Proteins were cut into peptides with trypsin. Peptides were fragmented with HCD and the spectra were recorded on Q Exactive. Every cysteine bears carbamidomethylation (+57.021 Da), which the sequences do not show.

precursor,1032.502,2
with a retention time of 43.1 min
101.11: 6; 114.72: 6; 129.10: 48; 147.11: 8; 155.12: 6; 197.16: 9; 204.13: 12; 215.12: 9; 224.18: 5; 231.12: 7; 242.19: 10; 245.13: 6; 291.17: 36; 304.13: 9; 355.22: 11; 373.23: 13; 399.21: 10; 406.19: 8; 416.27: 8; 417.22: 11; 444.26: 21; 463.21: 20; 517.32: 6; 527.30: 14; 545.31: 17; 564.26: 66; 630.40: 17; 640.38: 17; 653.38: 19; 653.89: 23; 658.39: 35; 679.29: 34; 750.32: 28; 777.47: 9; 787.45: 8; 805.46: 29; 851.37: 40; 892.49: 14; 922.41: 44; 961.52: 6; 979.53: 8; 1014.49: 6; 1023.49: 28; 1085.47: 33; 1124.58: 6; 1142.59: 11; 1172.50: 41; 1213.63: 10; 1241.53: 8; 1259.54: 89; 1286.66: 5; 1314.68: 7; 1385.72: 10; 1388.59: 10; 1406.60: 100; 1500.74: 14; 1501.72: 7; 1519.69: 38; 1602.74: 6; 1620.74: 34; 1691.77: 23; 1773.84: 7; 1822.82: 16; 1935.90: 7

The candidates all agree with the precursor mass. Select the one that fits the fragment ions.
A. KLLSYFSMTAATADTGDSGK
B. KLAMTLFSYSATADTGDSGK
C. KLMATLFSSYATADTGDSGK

Best fit: C
Matches (b and y ions) = 19 for A, 29 for B and 33 for C.

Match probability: 99%
Interpreted peaks:
a1: 101.11
y1-H2O: 129.10
y1: 147.11
y2: 204.13
b2-H2O: 224.18
b2: 242.19
int(LM): 245.13
y3: 291.17
int(MAT): 304.13
b3-H2O: 355.22
b3: 373.23
y4: 406.19
a4: 416.27
int(LMAT): 417.22
b4: 444.26
y5: 463.21
a5: 517.32
b5-H2O: 527.30
b5: 545.31
y6: 564.26
a6: 630.40
b6-H2O: 640.38
b6: 658.39
y7: 679.29
y8: 750.32
a7: 777.47
b7-H2O: 787.45
b7: 805.46
y9: 851.37
b8: 892.49
y10: 922.41
b9-H2O: 961.52
b9: 979.53
p-H2O++: 1023.49
y11: 1085.47
b10-H2O: 1124.58
b10: 1142.59
y12: 1172.50
b11: 1213.63
y13-H2O: 1241.53
y13: 1259.54
b12: 1314.68
b13: 1385.72
y14-H2O: 1388.59
y14: 1406.60
b14: 1500.74
y15: 1519.69
y16-H2O: 1602.74
y16: 1620.74
y17: 1691.77
b17: 1773.84
y18: 1822.82
y19: 1935.90